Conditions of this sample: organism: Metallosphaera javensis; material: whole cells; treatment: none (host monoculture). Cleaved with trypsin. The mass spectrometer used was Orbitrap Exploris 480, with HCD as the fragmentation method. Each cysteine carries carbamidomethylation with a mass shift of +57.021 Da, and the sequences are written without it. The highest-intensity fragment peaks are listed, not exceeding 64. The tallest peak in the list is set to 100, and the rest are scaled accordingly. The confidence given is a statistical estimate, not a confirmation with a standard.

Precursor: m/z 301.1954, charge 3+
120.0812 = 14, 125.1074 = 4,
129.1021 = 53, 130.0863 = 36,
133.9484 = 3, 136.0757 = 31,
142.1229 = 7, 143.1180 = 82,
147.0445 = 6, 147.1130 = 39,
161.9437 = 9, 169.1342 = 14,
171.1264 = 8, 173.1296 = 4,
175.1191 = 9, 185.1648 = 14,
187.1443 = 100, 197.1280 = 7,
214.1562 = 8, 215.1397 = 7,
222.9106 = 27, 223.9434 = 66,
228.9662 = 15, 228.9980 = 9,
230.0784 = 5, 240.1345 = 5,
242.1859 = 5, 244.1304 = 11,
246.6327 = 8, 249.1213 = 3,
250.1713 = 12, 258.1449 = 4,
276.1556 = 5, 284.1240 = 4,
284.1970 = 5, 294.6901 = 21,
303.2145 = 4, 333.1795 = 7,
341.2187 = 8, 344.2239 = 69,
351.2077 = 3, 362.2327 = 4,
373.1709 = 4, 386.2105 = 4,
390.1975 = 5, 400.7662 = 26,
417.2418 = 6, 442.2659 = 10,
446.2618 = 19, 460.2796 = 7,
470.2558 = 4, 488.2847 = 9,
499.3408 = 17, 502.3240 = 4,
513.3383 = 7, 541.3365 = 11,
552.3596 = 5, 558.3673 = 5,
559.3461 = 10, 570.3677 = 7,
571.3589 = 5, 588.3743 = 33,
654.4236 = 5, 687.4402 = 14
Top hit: TLVK[Methyl]LGEK
Match confidence: 85%
Elemental formula: C41H76N10O12; Precursor mass error: -0.1 ppm; Matched intensity: 48%; Bonds covered: 7 of 7; Measured neutral mass: 900.564 Da; Residues the ladder does not order: none
Matched peaks: y1+ at 147.11; y2+ at 276.16; y3+ at 333.18; y4+ at 446.26; y5+ at 588.37; y5++ at 294.69; y6+ at 687.44; y6++ at 344.22; y7++ at 400.77; b2+ at 215.14; y1-H2O+ at 129.10; y1-NH3+ at 130.09; y2-H2O+ at 258.14; y5-H2O+ at 570.37; b2-H2O+ at 197.13; a2+ at 187.14; internal-VK[Methyl] at 242.19; internal-K[Methyl]LGE at 442.27